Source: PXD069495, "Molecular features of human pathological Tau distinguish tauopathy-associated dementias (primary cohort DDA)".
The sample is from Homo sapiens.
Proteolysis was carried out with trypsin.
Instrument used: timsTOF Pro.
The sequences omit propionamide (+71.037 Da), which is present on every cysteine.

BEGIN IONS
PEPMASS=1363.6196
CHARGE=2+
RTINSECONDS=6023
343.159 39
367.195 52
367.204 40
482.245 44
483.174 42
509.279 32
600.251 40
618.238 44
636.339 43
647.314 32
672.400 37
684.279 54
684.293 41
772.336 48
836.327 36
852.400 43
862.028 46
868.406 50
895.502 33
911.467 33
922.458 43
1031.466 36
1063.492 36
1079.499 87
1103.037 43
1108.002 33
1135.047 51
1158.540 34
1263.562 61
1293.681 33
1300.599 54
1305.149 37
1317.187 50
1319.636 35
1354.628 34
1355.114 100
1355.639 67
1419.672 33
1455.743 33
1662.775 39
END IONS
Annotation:
y3 +YGK 367.195
y6 +SDD 684.279
y8 +LA 868.406
y19²⁺ 1135.047
b3 +NVE 343.159
b8 1031.466
precursor-H2O²⁺ 1354.628
precursor-NH3²⁺ 1355.114
Rank 1: NVEDIELW[Dioxidation]LYEVEGHLASDDYGK
Confidence: 25%
Next best: none of these - 75%
Neutral mass: 2725.225 Da